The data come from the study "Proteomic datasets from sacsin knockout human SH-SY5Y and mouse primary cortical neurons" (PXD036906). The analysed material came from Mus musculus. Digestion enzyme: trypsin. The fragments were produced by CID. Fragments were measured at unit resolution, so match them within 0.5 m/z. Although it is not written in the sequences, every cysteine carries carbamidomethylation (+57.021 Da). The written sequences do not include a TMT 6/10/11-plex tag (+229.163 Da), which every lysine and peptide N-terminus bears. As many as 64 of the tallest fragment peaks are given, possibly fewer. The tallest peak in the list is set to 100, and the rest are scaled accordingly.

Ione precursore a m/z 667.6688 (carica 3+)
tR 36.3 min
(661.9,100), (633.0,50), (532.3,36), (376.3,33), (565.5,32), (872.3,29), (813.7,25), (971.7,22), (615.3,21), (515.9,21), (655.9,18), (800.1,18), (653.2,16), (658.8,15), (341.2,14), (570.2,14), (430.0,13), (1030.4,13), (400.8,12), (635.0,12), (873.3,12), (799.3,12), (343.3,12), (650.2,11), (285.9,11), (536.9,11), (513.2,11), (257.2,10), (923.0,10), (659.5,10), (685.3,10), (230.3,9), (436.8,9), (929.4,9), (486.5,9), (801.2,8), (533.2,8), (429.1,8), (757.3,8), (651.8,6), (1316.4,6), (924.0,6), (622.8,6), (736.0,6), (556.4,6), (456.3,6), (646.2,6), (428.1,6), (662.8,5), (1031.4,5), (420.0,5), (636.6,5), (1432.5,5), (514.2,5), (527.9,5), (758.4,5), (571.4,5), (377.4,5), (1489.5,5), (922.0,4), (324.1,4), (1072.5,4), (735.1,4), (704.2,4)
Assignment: TSNPQDVTEDDGHK (confident)
PTMs: only the fixed ones
Molecular formula: C77[13C]8H135N21[15N]2O32
Precursor error: -0.3 ppm
Matched intensity: 63%
Bonds covered: 10 of 13
Species: Mus musculus
Residues whose order the peaks leave open: T1-N3, P4-Q5
Peaks accounted for: y2++ (257.2), y3++ (285.9), y4++ (343.3), y1+ (376.3), y1+ M+1 (377.4), y5++ (400.8), b6++ (436.8), b7++ (486.5), y2+ (513.2), y7++ (515.9), b8-H2O++ (527.9), b3+ (532.3), b3+ M+1 (533.2), b8++ (536.9), y8-H2O++ (556.4), y8++ (565.5), y3+ (570.2), y3+ M+1 (571.4), y9++ (622.8), b10++ (658.8), precursor-H2O+++ (661.9), y4+ (685.3), y11++ (735.1), b5+ (757.3), b5+ M+1 (758.4), y5+ (800.1), y5+ M+1 (801.2), b13++ (813.7), b6+ (872.3), b6+ M+1 (873.3), y6+ (929.4), y7+ (1030.4), y7+ M+1 (1031.4), b8+ (1072.5), b10+ (1316.4)